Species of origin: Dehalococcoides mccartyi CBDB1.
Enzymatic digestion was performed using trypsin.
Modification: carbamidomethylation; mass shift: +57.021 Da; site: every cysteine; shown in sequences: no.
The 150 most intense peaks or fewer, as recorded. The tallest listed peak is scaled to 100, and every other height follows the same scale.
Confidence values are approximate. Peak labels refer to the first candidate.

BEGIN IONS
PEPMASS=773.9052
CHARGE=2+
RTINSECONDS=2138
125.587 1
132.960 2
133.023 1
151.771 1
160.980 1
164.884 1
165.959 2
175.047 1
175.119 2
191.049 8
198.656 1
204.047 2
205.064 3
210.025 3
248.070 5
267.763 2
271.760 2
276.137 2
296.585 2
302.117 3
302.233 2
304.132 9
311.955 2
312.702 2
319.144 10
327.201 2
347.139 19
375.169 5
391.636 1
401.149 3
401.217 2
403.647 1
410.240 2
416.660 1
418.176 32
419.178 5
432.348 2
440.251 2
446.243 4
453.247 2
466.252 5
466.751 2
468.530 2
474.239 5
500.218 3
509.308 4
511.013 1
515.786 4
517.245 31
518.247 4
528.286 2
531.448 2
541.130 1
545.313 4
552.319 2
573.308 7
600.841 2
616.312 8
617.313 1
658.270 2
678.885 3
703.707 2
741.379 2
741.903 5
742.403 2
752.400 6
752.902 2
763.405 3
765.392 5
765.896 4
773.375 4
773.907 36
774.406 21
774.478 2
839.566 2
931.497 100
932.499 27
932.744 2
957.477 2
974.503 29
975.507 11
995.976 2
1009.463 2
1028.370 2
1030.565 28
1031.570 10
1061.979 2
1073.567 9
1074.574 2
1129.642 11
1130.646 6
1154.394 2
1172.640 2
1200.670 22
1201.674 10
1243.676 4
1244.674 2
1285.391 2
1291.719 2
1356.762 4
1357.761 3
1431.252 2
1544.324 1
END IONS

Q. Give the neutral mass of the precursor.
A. 1545.796 Da, the result of (m/z minus 1.00728) times 2.

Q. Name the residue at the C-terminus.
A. Arginine [R].

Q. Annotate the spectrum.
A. y1 = 175.119, y7 = 763.405, y9 = 931.497, y9²⁺ = 466.252, y10 = 1030.565, y10²⁺ = 515.786, y11 = 1129.642, y12 = 1200.670, y12²⁺ = 600.841, y14 = 1356.762, y14²⁺ = 678.885, b1 = 191.049, b2 = 248.070, b3 = 347.139, b4 = 418.176, b5 = 517.245, b6 = 616.312, b5-CH4SO = 453.247, b6-CH4SO = 552.319, a3 = 319.144, precursor-CH4SO²⁺ = 741.903, precursor-NH3²⁺ = 765.392, precursor²⁺ = 773.907, internal GVAV = 327.201, internal GNTK = 401.217, b4+i = 419.178, y9²⁺+i = 466.751, b5+i = 518.247, b6+i = 617.313, precursor-CH4SO²⁺+i = 742.403, precursor-NH3²⁺+i = 765.896, precursor²⁺+i = 774.406, y9+i = 932.499, y10+i = 1031.570, y11+i = 1130.646, y12+i = 1201.674, y14+i = 1357.761

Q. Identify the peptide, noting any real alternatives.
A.
  (+43.01)-M(+15.99)GVAVVPASTGNTKR (90%)

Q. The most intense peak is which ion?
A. m/z 931.497 is assigned as y9, that is, the last 9 residues (PASTGNTKR), charge 1+.

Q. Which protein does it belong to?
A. Phenylacetate-coenzyme A ligase (cbdbA988, A0A916KML4), residues 152 to 166.